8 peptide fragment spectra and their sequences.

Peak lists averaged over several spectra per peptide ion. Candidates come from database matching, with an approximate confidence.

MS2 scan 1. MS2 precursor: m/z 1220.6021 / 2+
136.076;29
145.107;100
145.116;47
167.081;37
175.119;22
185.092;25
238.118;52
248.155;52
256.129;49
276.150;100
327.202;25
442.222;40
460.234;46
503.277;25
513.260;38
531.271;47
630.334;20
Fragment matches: 175.119 = y1 +R | 276.150 = b1 +[+144.1021]-M | 460.234 = b3 +PS | 531.271 = b4 +A | 630.334 = b5 +V | 442.222 = b3-H2O | 513.260 = b4-H2O | 248.155 = a1 | 503.277 = a4 | 167.081 = PS-H2O internal | 185.092 = PS internal | 238.118 = PSA-H2O internal | 256.129 = PSA internal | 136.076 = imm(Y) | 145.107 = cleaved tag
Proposed peptide: [+144.1021]-MPSAVGYQPTLSTEMGTLQER [90%]
Explained intensity: 90%; Protein's organism: Arabidopsis thaliana

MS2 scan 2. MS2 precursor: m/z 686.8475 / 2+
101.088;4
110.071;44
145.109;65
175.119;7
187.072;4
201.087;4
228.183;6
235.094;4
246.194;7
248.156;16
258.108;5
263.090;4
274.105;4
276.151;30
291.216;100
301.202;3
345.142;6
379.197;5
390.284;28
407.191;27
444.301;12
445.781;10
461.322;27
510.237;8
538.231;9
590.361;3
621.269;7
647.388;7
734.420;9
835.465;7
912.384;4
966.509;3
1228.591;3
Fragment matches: 291.216 = y1 +K[+144.1021] | 390.284 = y2 +V | 461.322 = y3 +A | 590.361 = y4 +E | 647.388 = y5 +G | 734.420 = y6 +S | 835.465 = y7 +T | 966.509 = y8 +M | 276.151 = b1 +[+144.1021]-M | 407.191 = b2 +M | 538.231 = b3 +M | 912.384 = b7 | 444.301 = y3-NH3 | 621.269 = b4-H2O | 248.156 = a1 | 379.197 = a2 | 510.237 = a3 | 187.072 = GE internal | 201.087 = EA internal | 235.094 = MM-CO internal | 258.108 = GEA internal | 263.090 = MM internal | 274.105 = SGE internal | 345.142 = SGEA internal | 145.109 = cleaved tag
Proposed peptide: [+144.1021]-MMMTSGEAVK[+144.1021] [99%]
Explained intensity: 83%

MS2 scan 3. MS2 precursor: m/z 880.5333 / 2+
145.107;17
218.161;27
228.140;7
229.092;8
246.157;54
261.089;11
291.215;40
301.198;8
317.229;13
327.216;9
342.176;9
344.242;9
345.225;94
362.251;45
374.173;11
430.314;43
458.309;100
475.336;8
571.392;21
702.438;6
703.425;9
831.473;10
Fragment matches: 291.215 = y1 +K[+144.1021] | 362.251 = y2 +A | 475.336 = y3 +I | 703.425 = y5 +NN | 246.157 = b1 +[+144.1021]-T | 345.225 = b2 +V | 458.309 = b3 +L | 571.392 = b4 +I | 702.438 = b5 +M | 831.473 = b6 +E | 344.242 = y2-H2O | 327.216 = b2-H2O | 218.161 = a1 | 317.229 = a2 | 430.314 = a3 | 229.092 = NN internal | 261.089 = ME internal | 342.176 = INN internal | 374.173 = IME internal | 145.107 = cleaved tag
Proposed peptide: [+144.1021]-TVLIMELINNIAK[+144.1021] [99%]
Explained intensity: 97%; Protein's organism: Arabidopsis thaliana

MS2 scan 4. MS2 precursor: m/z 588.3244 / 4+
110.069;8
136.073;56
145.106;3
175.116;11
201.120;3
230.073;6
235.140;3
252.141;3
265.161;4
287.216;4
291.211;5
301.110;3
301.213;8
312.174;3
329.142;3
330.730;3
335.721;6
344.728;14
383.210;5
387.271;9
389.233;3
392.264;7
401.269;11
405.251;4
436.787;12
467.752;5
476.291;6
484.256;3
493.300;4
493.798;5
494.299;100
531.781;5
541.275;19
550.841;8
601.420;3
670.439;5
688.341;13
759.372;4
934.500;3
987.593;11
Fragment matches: 175.116 = y1 +R | 312.174 = y2 +H | 383.210 = y3 +A | 484.256 = y4 +T | 541.275 = y5 +G | 688.341 = y6 +F | 759.372 = y7 +A | 601.420 = b3 +[+144.1021]-K[+144.1021]LA | 301.213 = b3++ | 344.728 = b4++ +S | 401.269 = b5++ +L | 436.787 = b6++ +A | 987.593 = b7 +D | 494.299 = b7++ | 550.841 = b8++ +L | 670.439 = b4-H2O | 335.721 = b4-H2O++ | 392.264 = b5-H2O++ | 201.120 = SL internal | 230.073 = ND internal | 301.110 = NDA internal | 329.142 = VND internal | 110.069 = imm(H) | 136.073 = imm(Y) | 145.106 = cleaved tag
Proposed peptide: [+144.1021]-K[+144.1021]LASLADLYVNDAFGTAHR [99%]
Explained intensity: 83%

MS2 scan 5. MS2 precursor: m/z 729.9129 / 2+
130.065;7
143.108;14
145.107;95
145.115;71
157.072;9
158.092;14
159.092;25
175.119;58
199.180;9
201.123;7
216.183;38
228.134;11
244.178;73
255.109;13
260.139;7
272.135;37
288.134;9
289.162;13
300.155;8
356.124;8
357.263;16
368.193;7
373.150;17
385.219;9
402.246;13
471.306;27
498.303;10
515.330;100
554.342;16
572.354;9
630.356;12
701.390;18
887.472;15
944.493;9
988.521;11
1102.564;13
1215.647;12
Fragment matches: 175.119 = y1 +R | 289.162 = y2 +N | 402.246 = y3 +I | 515.330 = y4 +I | 630.356 = y5 +D | 701.390 = y6 +A | 887.472 = y7 +W | 988.521 = y8 +T | 1102.564 = y9 +N | 1215.647 = y10 +I | 244.178 = b1 +[+144.1021]-V | 357.263 = b2 +I | 471.306 = b3 +N | 572.354 = b4 +T | 944.493 = b7 +WAD | 158.092 = y1-NH3 | 272.135 = y2-NH3 | 385.219 = y3-NH3 | 498.303 = y4-NH3 | 554.342 = b4-H2O | 216.183 = a1 | 228.134 = IN internal | 260.139 = TW-CO internal | 288.134 = TW internal | 300.155 = ADI internal | 373.150 = WAD internal | 159.092 = imm(W) | 145.107 = cleaved tag
Proposed peptide: [+144.1021]-VINTWADIINR [99%]
Explained intensity: 83%; Protein's organism: Arabidopsis thaliana

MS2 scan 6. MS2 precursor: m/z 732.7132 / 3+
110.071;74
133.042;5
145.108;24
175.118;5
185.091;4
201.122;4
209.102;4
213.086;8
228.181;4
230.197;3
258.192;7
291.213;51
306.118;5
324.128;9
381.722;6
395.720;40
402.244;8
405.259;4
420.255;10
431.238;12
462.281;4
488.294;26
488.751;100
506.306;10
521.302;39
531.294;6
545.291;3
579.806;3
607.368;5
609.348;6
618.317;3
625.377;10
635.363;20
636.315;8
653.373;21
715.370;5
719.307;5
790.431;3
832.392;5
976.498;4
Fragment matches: 291.213 = y1 +K[+144.1021] | 420.255 = y2 +E | 521.302 = y3 +T | 258.192 = b1 +[+144.1021]-L | 405.259 = b2 +F | 506.306 = b3 +T | 653.373 = b4 +F | 790.431 = b5 +H | 395.720 = b5++ | 431.238 = b6++ +A | 976.498 = b7 +D | 488.751 = b7++ | 545.291 = b8++ +I | 402.244 = y2-H2O | 618.317 = y4-H2O | 715.370 = y5-H2O | 488.294 = b3-H2O | 635.363 = b4-H2O | 230.197 = a1 | 625.377 = a4 | 185.091 = PD-CO internal | 209.102 = HA internal | 213.086 = PD internal | 324.128 = HAD internal | 110.071 = imm(H) | 133.042 = imm(C(cam)) | 145.108 = cleaved tag
Proposed peptide: [+144.1021]-LFTFHADIC[+57.0215]TLPDTEK[+144.1021] [99%]
Explained intensity: 88%

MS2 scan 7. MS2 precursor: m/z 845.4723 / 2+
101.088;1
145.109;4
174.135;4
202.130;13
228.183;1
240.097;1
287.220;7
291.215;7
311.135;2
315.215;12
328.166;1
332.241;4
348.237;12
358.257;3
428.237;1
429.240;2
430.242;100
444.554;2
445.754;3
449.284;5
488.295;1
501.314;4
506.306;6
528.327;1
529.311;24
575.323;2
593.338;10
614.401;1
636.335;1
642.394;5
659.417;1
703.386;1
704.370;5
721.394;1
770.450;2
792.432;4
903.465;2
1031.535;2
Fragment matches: 291.215 = y1 +K[+144.1021] | 348.237 = y2 +G | 449.284 = y3 +T | 506.306 = y4 +G | 593.338 = y5 +S | 721.394 = y6 +Q | 792.432 = y7 +A | 202.130 = b1 +[+144.1021]-G | 315.215 = b2 +L | 430.242 = b3 +D | 529.311 = b4 +V | 642.394 = b5 +I | 770.450 = b6 +Q | 488.295 = y4-H2O | 575.323 = y5-H2O | 703.386 = y6-H2O | 704.370 = y6-NH3 | 903.465 = y8-NH3 | 174.135 = a1 | 287.220 = a2 | 501.314 = a4 | 614.401 = a5 | 328.166 = QQA internal | 145.109 = cleaved tag
Proposed peptide: [+144.1021]-GLDVIQQAQSGTGK[+144.1021] [99%]
Explained intensity: 90%

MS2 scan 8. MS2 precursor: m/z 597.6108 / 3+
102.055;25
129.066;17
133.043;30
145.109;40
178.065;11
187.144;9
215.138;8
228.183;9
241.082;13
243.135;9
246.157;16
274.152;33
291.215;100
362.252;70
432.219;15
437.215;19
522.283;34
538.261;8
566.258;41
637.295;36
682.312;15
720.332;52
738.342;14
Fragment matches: 291.215 = y1 +K[+144.1021] | 362.252 = y2 +A | 522.283 = y3 +C[+57.0215] | 682.312 = y4 +C[+57.0215] | 274.152 = b1 +[+144.1021]-E | 437.215 = b2 +Y | 566.258 = b3 +E | 637.295 = b4 +A | 738.342 = b5 +T | 720.332 = b5-H2O | 246.157 = a1 | 538.261 = a3 | 187.144 = TL-CO internal | 215.138 = TL internal | 243.135 = LE internal | 102.055 = imm(E) | 133.043 = imm(C(cam)) | 145.109 = cleaved tag
Proposed peptide: [+144.1021]-EYEATLEEC[+57.0215]C[+57.0215]AK[+144.1021] [99%]
Explained intensity: 90%

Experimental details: The sample was obtained from Arabidopsis thaliana. Peptide fragmentation: HCD.